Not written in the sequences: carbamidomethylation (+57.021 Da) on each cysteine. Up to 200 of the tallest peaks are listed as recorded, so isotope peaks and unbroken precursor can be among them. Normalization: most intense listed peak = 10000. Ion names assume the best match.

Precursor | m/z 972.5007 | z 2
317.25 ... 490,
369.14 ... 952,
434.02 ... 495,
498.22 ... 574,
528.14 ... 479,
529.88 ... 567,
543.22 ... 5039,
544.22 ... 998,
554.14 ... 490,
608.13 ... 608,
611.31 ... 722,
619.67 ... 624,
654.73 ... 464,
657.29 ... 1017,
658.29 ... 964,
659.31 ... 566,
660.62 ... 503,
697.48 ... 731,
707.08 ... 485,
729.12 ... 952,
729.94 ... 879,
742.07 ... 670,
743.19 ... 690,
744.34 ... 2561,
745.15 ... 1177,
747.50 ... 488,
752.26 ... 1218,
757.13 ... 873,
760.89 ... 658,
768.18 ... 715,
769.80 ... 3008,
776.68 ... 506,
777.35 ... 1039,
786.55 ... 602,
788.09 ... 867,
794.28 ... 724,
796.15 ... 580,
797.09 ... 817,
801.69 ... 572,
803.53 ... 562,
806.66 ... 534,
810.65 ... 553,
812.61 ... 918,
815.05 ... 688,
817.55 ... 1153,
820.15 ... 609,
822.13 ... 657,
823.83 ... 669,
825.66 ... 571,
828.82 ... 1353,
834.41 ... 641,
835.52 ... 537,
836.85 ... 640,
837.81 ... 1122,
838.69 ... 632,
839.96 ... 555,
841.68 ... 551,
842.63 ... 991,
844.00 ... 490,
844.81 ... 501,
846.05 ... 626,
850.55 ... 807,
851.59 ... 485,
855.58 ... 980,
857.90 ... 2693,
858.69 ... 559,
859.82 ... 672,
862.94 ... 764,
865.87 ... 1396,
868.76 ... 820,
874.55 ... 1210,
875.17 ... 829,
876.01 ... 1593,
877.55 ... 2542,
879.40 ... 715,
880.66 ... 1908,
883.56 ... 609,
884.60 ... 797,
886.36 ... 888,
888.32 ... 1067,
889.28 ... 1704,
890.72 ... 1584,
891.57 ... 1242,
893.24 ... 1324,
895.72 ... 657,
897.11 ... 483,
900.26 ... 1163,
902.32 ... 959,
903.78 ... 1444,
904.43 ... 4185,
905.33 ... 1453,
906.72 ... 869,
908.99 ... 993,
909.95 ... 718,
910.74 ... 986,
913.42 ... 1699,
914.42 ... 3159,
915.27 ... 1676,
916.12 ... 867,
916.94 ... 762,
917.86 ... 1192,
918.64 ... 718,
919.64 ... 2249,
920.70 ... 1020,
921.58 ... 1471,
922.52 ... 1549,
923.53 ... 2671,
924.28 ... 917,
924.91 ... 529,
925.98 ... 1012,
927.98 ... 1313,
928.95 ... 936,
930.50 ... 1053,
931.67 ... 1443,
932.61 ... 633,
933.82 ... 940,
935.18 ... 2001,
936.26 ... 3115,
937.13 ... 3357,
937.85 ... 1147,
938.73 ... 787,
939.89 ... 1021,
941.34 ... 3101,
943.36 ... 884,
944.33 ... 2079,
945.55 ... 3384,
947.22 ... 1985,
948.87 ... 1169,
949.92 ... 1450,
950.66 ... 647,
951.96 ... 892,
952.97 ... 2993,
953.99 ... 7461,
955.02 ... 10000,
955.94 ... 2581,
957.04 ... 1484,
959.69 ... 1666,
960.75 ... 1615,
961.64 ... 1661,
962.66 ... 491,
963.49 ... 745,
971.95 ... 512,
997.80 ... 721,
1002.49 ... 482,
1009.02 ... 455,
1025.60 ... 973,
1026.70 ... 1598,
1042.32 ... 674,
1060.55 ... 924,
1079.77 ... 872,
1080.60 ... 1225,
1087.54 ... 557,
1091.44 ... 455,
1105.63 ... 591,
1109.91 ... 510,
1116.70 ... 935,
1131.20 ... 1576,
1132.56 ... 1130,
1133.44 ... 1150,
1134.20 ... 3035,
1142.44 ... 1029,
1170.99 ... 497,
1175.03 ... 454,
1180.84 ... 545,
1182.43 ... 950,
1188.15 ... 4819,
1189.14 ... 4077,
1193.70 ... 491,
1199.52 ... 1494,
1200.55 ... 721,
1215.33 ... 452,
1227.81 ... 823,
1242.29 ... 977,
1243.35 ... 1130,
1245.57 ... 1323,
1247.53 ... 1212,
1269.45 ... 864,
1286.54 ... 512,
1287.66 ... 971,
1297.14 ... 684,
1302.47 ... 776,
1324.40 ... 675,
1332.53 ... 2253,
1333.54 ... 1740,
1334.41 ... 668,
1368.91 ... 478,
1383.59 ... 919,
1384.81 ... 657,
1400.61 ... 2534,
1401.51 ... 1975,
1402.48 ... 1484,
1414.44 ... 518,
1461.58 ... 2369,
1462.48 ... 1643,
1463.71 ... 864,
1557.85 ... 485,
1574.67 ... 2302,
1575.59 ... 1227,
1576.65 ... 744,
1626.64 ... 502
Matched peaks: 317.25 = y3, 543.22 = y5, 657.29 = y6, 744.34 = y7, 369.14 = b4, 611.31 = b6, 1087.54 = b10, 1287.66 = b12, 1383.59 = b13-H2O, 544.22 = y5 isotope, 745.15 = y7 isotope
Call: VIGVLESDCNLSNPEGIK, 0.90
PTMs: only the fixed ones
Molecular formula: C82H138N22O30S
Calculated mass: 1942.9670 Da
Error: +10.2 ppm
Matched intensity: 6%
Cleavages seen: 7 of 17
Source protein: Glutamate dehydrogenase (PIBRA_LOCUS2377, A0A9P0T0M7)

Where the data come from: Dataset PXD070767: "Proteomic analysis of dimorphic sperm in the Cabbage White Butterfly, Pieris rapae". The material is from Pieris rapae rapae. Sample details: health: wild-caught adult male. The sample was digested using trypsin. Fragmentation: CID; instrument: Orbitrap Fusion Lumos. Fragment m/z values are accurate only to about 0.5.